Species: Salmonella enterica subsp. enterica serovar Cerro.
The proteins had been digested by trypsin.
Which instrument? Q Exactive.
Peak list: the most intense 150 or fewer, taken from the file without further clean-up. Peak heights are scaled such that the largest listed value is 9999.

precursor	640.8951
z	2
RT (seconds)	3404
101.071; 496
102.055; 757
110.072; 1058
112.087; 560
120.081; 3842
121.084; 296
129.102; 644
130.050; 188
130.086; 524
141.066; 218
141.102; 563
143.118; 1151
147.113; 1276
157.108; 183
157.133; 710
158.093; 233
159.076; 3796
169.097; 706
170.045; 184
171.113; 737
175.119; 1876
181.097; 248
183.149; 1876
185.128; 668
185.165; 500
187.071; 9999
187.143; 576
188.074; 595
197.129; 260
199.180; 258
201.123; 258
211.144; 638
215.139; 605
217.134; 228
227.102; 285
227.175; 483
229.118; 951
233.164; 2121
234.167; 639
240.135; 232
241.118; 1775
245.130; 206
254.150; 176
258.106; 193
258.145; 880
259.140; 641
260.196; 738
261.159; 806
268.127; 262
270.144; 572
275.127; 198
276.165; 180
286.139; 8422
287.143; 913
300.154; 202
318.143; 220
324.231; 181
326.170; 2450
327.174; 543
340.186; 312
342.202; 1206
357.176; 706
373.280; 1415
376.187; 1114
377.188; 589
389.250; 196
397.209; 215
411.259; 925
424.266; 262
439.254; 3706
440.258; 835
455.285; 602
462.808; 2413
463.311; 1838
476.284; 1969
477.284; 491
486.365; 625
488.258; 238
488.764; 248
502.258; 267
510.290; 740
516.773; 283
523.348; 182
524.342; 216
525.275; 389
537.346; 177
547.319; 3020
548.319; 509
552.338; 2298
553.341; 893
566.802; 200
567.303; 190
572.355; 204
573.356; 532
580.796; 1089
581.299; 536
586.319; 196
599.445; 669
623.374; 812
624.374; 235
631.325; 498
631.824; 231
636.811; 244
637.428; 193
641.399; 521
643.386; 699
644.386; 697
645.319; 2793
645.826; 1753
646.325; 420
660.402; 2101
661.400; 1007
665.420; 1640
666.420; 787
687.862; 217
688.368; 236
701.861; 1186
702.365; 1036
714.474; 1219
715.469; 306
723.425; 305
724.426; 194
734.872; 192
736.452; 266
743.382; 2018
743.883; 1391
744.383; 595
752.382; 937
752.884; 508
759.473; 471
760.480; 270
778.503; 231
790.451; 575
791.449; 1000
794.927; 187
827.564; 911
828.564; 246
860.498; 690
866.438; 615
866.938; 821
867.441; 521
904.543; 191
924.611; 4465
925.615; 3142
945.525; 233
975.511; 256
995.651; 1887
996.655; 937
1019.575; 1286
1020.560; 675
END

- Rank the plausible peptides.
  DAVAPIDLILLK
Est. probability: 99%

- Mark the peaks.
  147.113 y1 +K, 260.196 y2 +L, 373.280 y3 +L, 486.365 y4 +I, 599.445 y5 +L, 714.474 y6 +D, 827.564 y7 +I, 924.611 y8 +P, 462.808 y8^2+, 995.651 y9 +A, 187.071 b2 +DA, 286.139 b3 +V, 357.176 b4 +A, 129.102 y1-H2O, 130.086 y1-NH3, 268.127 b3-H2O, 159.076 a2, 258.145 a3, 326.170 internal PID, 342.202 internal IDL, 397.209 internal APID, 439.254 internal PIDL, 455.285 internal IDLI, 552.338 internal PIDLI, 665.420 internal PIDLIL, 188.074 b2 13C, 287.143 b3 13C, 327.174 internal PID 13C, 440.258 internal PIDL 13C, 463.311 y8^2+ 13C, 553.341 internal PIDLI 13C, 666.420 internal PIDLIL 13C, 828.564 y7 13C, 925.615 y8 13C, 996.655 y9 13C

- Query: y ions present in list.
  y1, y2, y3, y4, y5, y6, y7, y8 and y9.

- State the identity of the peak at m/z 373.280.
  The signal at m/z 373.280 is annotated y3: the last 3 residues (LLK), charge 1+.

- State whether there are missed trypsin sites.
  No, none.